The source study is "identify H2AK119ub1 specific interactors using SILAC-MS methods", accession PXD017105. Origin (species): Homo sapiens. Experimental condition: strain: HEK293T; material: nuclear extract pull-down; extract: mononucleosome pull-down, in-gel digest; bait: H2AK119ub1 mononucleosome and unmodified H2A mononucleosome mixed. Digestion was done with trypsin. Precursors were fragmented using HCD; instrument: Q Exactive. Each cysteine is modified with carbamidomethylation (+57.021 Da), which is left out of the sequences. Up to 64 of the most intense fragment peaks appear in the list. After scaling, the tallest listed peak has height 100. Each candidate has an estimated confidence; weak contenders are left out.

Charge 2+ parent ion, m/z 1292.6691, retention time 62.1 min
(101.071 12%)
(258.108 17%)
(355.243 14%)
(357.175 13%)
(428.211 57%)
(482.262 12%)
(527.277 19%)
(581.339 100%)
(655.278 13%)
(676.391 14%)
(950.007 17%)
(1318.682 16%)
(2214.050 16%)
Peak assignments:
355.243 → y3
581.339 → y5
428.211 → b4
527.277 → b5
258.108 → internal QE
357.175 → internal VQE
101.071 → imm Q
Proposed sequence: AVQEVCPPPAGDK(+8)LDSFAIPESLK(+8)
Posterior probability: 60%
Also possible: none of these [40%]